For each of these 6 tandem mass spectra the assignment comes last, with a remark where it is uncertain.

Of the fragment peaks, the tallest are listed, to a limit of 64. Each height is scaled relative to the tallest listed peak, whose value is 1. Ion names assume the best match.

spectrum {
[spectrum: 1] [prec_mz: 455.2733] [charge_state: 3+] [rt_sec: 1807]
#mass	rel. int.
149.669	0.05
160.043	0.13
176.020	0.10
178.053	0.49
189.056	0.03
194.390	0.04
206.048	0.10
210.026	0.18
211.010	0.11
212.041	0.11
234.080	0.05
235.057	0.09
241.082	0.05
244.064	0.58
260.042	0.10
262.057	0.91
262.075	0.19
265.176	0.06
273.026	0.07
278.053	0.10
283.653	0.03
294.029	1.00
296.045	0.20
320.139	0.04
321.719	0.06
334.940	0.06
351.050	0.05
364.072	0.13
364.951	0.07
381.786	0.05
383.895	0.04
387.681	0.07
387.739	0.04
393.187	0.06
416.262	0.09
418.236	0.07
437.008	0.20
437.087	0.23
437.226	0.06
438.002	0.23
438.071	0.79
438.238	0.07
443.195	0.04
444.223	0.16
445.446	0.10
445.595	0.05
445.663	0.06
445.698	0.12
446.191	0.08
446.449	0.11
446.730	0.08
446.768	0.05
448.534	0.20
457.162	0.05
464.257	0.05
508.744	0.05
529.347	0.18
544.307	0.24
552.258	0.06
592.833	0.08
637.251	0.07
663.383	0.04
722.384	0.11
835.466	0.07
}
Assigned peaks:
  416.262 y3 +QIR
  529.347 y4 +L
  265.176 y4++
  321.719 y5++ +I
  722.384 b7
  835.466 b8 +I
  418.236 b8++
Sequences that fit:
#1 VTVHDGLILQIR, 0.90
Calculated monoisotopic mass: 1362.7983 Da
Intensity explained: 7%
Precursor neutral mass: 1362.798 Da
Residues the ladder does not order: V1-L7, Q10-R12

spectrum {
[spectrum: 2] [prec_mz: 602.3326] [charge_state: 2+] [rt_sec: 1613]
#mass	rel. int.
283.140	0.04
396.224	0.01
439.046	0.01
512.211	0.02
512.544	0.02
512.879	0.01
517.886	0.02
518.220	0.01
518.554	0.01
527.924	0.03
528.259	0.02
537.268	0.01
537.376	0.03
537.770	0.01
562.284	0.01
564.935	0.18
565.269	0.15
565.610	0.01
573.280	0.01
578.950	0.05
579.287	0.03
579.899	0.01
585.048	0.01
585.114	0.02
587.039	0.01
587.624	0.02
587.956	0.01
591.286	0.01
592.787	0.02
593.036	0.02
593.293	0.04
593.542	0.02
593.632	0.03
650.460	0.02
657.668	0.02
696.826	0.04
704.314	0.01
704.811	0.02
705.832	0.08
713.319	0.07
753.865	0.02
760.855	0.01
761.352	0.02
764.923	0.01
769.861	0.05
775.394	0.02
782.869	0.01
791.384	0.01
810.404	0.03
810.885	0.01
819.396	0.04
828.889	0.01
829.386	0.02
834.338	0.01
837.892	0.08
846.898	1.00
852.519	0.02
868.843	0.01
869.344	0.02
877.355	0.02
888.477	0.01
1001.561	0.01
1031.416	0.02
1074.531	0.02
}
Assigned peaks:
  562.284 y5
  775.394 y7 +NV
  888.477 y8 +L
  1001.561 y9 +L
Sequences that fit:
#1 TTLLNVDSVNK, 0.90
Calculated monoisotopic mass: 1202.6507 Da
Intensity explained: 2%
Precursor neutral mass: 1202.651 Da
Residues the ladder does not order: N5-V6, D7-K11

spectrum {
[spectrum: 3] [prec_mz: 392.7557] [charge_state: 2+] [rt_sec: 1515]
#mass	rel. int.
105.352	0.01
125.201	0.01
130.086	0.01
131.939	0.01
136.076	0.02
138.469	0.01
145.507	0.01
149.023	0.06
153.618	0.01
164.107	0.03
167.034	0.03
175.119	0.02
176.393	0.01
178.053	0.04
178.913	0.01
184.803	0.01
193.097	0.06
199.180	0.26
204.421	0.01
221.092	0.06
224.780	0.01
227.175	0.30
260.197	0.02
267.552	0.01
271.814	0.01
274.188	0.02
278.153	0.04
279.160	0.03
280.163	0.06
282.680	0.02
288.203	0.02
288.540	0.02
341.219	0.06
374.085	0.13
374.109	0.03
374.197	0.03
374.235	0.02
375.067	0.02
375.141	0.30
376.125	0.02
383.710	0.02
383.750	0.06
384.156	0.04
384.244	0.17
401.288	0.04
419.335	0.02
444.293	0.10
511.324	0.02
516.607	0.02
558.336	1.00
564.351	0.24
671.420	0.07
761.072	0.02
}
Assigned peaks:
  175.119 y1 +R
  274.188 y2 +V
  444.293 y4 +GL
  558.336 y5 +N
  671.420 y6 +L
  227.175 b2 +IL
  341.219 b3 +N
  511.324 b5 +GL
  199.180 a2
  383.750 p-H2O++
  384.244 p-NH3++
Sequences that fit:
#1 ILNGLVR, 0.90
Calculated monoisotopic mass: 783.4967 Da
Intensity explained: 56%
Precursor neutral mass: 783.497 Da
Residues the ladder does not order: G4-L5

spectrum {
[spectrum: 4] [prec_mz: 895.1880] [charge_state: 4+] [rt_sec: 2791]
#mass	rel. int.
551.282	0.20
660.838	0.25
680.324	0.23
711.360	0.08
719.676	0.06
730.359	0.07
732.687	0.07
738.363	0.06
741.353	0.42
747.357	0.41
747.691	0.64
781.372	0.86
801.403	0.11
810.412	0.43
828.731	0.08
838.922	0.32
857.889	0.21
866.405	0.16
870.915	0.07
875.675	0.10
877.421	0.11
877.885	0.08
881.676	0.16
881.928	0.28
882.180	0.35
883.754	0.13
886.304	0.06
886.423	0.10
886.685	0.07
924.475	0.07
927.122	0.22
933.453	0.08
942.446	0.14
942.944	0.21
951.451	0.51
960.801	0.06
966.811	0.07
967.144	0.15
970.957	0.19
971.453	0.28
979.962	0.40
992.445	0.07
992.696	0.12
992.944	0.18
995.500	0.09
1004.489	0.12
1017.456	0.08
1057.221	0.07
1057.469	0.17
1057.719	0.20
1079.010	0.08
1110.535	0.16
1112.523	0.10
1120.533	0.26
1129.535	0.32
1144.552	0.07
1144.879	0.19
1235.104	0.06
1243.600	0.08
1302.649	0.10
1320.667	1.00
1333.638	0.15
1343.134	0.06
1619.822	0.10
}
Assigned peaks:
  551.282 y4
  680.324 y5 +E
  781.372 y6 +T
  995.500 y8 +TI
  1110.535 y9 +D
  1320.667 y11 +PI
  660.838 y11++
  711.360 y12++ +T
  1619.822 y14 +PT
  810.412 y14++
  838.922 y15++ +G
  866.405 b16++
  951.451 b18++ +GL
  979.962 b19++ +G
  1079.010 b21++ +PT
  1129.535 b22++ +T
  877.421 y7-NH3
  1302.649 y11-H2O
  801.403 y14-H2O++
  857.889 b16-NH3++
  942.446 b18-H2O++
  942.944 b18-NH3++
  970.957 b19-H2O++
  971.453 b19-NH3++
  1120.533 b22-H2O++
  1333.638 b26-H2O++
Sequences that fit:
#1 QTAAQFGDFHVMVNNAGLGPTTPIDTITEEQFK, 0.90
Calculated monoisotopic mass: 3576.7195 Da
Intensity explained: 56%
Precursor neutral mass: 3576.723 Da
Residues the ladder does not order: Q1-A16, G17-L18, P20-T21, P23-I24, T26-I27, E30-K33

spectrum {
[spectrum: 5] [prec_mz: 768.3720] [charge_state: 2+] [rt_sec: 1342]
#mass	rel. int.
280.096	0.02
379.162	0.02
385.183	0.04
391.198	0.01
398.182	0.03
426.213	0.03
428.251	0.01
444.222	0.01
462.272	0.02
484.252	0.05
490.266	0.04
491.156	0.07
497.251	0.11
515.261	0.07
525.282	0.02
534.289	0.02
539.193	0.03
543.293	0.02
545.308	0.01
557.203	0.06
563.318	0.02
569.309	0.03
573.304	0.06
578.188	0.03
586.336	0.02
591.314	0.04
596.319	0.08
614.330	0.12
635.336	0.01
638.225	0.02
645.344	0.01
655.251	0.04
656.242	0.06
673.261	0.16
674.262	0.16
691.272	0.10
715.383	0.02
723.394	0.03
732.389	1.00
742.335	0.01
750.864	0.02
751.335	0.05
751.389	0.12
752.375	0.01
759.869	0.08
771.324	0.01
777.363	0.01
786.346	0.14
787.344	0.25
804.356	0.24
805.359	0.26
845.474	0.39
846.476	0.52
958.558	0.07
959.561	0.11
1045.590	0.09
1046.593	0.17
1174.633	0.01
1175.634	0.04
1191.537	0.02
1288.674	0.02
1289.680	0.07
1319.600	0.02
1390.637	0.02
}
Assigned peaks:
  534.289 y6
  635.336 y7 +T
  732.389 y8 +P
  845.474 y9 +I
  958.558 y10 +I
  1045.590 y11 +S
  1174.633 y12 +E
  1288.674 y13 +N
  491.156 b4
  578.188 b5 +S
  691.272 b6 +I
  804.356 b7 +I
  673.261 b6-H2O
  786.346 b7-H2O
Sequences that fit:
#1 SC(cam)NESIIPTSTGAAK, 0.99
Calculated monoisotopic mass: 1534.7297 Da
Intensity explained: 43%
Precursor neutral mass: 1534.729 Da
Residues the ladder does not order: S1-C2, S10-K15

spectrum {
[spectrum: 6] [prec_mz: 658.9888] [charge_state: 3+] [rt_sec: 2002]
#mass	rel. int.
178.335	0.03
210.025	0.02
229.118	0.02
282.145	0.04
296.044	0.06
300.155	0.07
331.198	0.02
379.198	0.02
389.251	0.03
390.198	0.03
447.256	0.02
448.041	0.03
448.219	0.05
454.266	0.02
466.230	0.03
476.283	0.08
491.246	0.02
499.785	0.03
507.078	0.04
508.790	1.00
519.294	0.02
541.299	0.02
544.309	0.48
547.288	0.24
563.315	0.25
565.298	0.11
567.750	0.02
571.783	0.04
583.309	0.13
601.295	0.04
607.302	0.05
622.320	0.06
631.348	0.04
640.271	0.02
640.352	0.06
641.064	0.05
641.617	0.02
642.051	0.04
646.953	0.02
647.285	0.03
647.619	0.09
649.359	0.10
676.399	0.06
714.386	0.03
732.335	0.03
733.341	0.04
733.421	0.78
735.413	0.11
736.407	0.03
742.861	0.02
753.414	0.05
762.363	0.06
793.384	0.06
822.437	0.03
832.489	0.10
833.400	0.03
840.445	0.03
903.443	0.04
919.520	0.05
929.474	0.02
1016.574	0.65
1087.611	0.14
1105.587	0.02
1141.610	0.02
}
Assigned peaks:
  390.198 y3 +DQK
  491.246 y4 +T
  762.363 y7 +GDV
  833.400 y8 +A
  640.271 b6-NH3
Sequences that fit:
#1 NNNTNVPGIFAAGDVTDQK, 0.60
Precursor neutral mass: 1973.945 Da

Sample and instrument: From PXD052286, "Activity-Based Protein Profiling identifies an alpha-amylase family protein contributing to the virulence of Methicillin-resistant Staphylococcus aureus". The specimen is from Staphylococcus aureus. Sample details: strain: USA300 JE2; material: cells; medium: tryptic soy agar with 100 mM MgCl2; time: 24 h growth; extract: streptavidin enrichment of probe-labelled proteins. Digestion was done with trypsin. The spectra come from LTQ Orbitrap, and fragmentation was by CID.